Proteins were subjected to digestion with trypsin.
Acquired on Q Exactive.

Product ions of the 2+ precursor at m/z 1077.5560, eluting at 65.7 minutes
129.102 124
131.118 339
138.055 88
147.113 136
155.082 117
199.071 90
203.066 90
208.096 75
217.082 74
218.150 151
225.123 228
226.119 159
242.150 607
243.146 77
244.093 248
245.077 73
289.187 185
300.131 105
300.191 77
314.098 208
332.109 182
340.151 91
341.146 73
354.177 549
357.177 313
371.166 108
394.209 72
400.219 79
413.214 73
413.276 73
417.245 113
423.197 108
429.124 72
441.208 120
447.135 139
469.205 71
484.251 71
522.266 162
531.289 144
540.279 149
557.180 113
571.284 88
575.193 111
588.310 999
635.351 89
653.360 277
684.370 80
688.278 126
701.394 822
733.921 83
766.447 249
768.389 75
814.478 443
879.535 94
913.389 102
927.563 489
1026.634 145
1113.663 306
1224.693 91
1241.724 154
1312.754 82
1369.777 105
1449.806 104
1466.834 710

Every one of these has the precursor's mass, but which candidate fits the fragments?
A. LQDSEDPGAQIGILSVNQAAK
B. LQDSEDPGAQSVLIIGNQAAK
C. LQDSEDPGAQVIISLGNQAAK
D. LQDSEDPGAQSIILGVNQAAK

B (LQDSEDPGAQSVLIIGNQAAK).

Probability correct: 0.99
Interpreted peaks:
588.310 y6
701.394 y7
1466.834 y15
242.150 b2
354.177 PGAQ internal
927.563 y9
814.478 y8
357.177 b3
1113.663 y11
244.093 QD internal
225.123 b2-NH3
314.098 DSE-H2O internal
289.187 y3
332.109 DSE internal
226.119 PGA internal
1241.724 y12
218.150 y2
540.279 PGAQSV internal
1026.634 y10
531.289 y5
447.135 DSED internal
147.113 y1
688.278 b6
129.102 y1-H2O
441.208 PGAQS internal
155.082 PG internal
417.245 y4
371.166 GNQA internal
1369.777 y14
300.131 GNQ internal
1449.806 y15-NH3
913.389 b9
1224.693 y12-NH3
340.151 b3-NH3
199.071 SE-H2O internal
203.066 DS internal
571.284 y6-NH3
733.921 y15²⁺
1312.754 y13
684.370 y7-NH3
400.219 y4-NH3
300.191 SVL internal
217.082 SE internal
245.077 ED internal
413.276 SVLI internal
341.146 DPGA internal
413.214 IGNQ internal